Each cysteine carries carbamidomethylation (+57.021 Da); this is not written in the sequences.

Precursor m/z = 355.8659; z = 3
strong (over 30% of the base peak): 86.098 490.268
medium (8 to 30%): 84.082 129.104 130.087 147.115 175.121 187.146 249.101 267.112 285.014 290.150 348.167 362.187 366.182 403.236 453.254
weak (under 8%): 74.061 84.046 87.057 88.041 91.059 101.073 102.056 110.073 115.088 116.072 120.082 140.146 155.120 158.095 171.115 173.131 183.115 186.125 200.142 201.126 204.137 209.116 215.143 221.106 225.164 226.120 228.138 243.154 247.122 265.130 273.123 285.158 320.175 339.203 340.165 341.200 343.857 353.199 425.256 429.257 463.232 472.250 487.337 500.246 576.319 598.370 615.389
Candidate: EHVPLSLDR
P(correct): 99%
Modified residues: none | Calculated mass: 1064.5615 Da | Share of listed intensity explained: 55% | From protein: Proteasome subunit beta type-1 (PSMB1, P20618) | Residues: 190-198 | Taxon: Homo sapiens | Precursor neutral mass: 1064.576 Da | Peptide ends: one end was not made by the enzyme
Assignments: immonium E-H2O at 84.046, immonium L/I at 86.098, immonium D at 88.041, a(1) at 102.056, immonium H at 110.073, y(1)-NH3 at 158.095, internal-LS-CO at 173.131, y(1) at 175.121, internal-LS-H2O at 183.115, internal-LS at 201.126, b(2)-H2O at 249.101, b(2) at 267.112, y(2)-NH3 at 273.123, y(2) at 290.150, b(3)-H2O at 348.167, b(3) at 366.182, y(3) at 403.236, b(4) at 463.232, y(4) at 490.268, b(5) at 576.319

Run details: The sample comes from Homo sapiens. Sample conditions: strain: HK-2; material: cells; treatment: sodium oxalate. Proteins were cut into peptides with trypsin. Acquisition details: instrument Q Exactive, fragmentation HCD.